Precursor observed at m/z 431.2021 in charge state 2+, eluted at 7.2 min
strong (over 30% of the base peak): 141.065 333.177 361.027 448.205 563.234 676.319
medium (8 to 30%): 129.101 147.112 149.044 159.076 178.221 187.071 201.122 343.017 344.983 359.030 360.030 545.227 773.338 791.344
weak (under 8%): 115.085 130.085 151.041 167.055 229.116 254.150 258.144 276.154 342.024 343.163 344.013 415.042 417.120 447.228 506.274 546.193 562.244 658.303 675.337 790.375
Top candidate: ADLDNGEK
Posterior probability: 98%
Mods: none; Formula: C34H56N10O16; Calculated mass: 860.3876 Da; Precursor mass error: +2.4 ppm; Share of listed intensity explained: 21%; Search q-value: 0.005; Observed mass: 860.390 Da; Peptide ends: one end was not made by the enzyme
What each peak is:
147.112 y1
276.154 y2
333.177 y3
562.244 y5
187.071 b2
129.101 y1-H2O
130.085 y1-NH3
258.144 y2-H2O
658.303 y6-NH3
159.076 a2

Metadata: Biological source: Pyropia haitanensis. Sample details: material: thalli; treatment: desiccation to 5% relative water content. The sample was digested using trypsin. MS2 spectra: HCD, acquired on Orbitrap Fusion Lumos.